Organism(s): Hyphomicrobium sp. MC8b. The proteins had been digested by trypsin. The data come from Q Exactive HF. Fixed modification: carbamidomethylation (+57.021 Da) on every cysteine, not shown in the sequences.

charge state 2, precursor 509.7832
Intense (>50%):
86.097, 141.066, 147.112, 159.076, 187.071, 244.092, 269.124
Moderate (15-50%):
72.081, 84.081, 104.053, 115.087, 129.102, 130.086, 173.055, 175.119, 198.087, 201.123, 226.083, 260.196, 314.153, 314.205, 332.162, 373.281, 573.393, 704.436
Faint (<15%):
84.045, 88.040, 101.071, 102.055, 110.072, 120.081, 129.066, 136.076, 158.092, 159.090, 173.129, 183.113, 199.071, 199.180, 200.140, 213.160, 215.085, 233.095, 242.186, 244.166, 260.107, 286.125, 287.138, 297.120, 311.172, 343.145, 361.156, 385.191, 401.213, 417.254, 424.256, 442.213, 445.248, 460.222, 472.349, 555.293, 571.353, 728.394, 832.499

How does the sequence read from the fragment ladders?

The precursor ion (m/z 509.7832, charge 2+) has a neutral mass of 1017.552 Da.

From the C-terminus, the y series, with water plus one proton (19.018) as its origin:
y1 147.112: +128.094 = K
y2 260.196: +113.084 = L/I
y3 373.281: +113.085 = L/I
y4 472.349: +99.068 = V
y5 573.393: +101.044 = T
y6 704.436: +131.043 = M
y? 832.499: +128.063 = a mass that would fit Q, or A + G
Delta mass, final y ion to intact peptide (MH+): 186.06 = a mass that would fit W, or A + D, or E + G

b ions read from the N-terminal end; the starting point is a proton (1.007):
b? 187.071: +186.064 = a mass that would fit W, or A + D, or E + G
b? 244.092: +57.021 = G

The complement of y 704.436 lies 71.04 from b 244.092: A

What the steps support is <gap 186.064>GAMTVLLK; they leave the rest open. Mass does not tell L from I, so L stands for either.

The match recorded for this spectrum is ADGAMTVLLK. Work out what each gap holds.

AD accounts for the 186.064 gap (calc. 186.064).
Peptide mass: 1017.553 Da (calculated).

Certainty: very high, 99%
Assignments:
mz,ion
72.081,imm(V)
84.081,imm(K-NH3)
86.097,imm(L/I)
88.040,imm(D)
101.071,internal GA-CO
104.053,imm(M)
129.066,internal GA
129.102,y1-H2O
130.086,y1-NH3
147.112,y1
159.076,a2
173.055,internal DG
173.129,internal TV-CO
183.113,internal TV-H2O
187.071,b2
201.123,internal TV
213.160,internal VL
215.085,internal MT-H2O
226.083,b3-H2O
233.095,internal MT
242.186,y2-H2O
244.092,b3
260.107,internal GAM
260.196,y2
297.120,b4-H2O
314.153,internal MTV-H2O
314.205,internal TVL
332.162,internal MTV
361.156,internal GAMT
373.281,y3
445.248,internal MTVL
472.349,y4
573.393,y5
704.436,y6
832.499,y8